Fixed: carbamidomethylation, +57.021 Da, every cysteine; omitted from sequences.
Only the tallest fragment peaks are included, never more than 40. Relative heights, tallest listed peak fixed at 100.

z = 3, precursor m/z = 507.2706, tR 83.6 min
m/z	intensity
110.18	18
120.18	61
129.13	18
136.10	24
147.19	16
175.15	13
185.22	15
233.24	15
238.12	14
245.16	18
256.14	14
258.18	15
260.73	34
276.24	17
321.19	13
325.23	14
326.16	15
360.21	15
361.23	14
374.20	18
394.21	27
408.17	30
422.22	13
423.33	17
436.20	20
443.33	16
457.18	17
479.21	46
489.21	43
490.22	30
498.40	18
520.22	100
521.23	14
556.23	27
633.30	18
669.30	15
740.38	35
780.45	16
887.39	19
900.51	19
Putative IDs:
* STHMVLAFLPFEK [99%]
Modifications: none
Elemental formula: C72H110N16O18S
Theoretical neutral mass: 1518.7905 Da
Matched intensity: 51%
Backbone bonds with an ion: 10 of 12
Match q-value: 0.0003
Measured neutral mass: 1518.790 Da
Order not shown by the fragments: S1-H3
Explained peaks:
mz,ion
110.18,imm. H
120.18,imm. F
129.13,y1-H2O
147.19,y1
258.18,y2-H2O
260.73,y4++
276.24,y2
326.16,b3
423.33,y3
457.18,b4
520.22,y4
521.23,y4 iso1
556.23,b5
633.30,y5
669.30,b6
740.38,b7
780.45,y6
887.39,b8

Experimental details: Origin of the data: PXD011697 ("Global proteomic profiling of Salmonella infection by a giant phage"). Sample organism: Salmonella phage SPN3US. Sample details: material: cells; medium: M9CA medium with glucose. Peptides were generated by digestion with trypsin. Data were collected on Orbitrap Fusion Lumos. Fragments were measured at unit resolution, so match them within 0.5 m/z.